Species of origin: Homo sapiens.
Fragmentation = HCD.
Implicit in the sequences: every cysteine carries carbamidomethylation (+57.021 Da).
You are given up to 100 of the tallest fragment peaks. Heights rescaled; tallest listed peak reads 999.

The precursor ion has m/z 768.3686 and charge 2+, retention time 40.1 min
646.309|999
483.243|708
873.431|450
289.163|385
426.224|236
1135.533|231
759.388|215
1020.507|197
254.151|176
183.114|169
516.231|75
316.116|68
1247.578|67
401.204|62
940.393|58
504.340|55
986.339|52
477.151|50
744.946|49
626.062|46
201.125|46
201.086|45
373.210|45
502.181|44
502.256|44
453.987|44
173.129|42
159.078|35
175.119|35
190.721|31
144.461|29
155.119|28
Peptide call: LSAEDFNIYGHGGR - 99%
PTMs: none
Calculated mass: 1534.7165 Da
Precursor mass error: +4.0 ppm
Matched intensity: 89%
Bond coverage: 10 of 13
Species: Homo sapiens
Observed mass: 1534.723 Da
Peaks accounted for: 175.119 y1; 289.163 y3; 426.224 y4; 483.243 y5; 646.309 y6; 759.388 y7; 873.431 y8; 1020.507 y9; 1135.533 y10; 201.125 b2; 401.204 b4; 516.231 b5; 1247.578 b11; 183.114 b2-H2O; 254.151 b3-H2O; 173.129 a2; 373.210 a4; 159.078 int. SA; 201.086 int. AE; 316.116 int. AED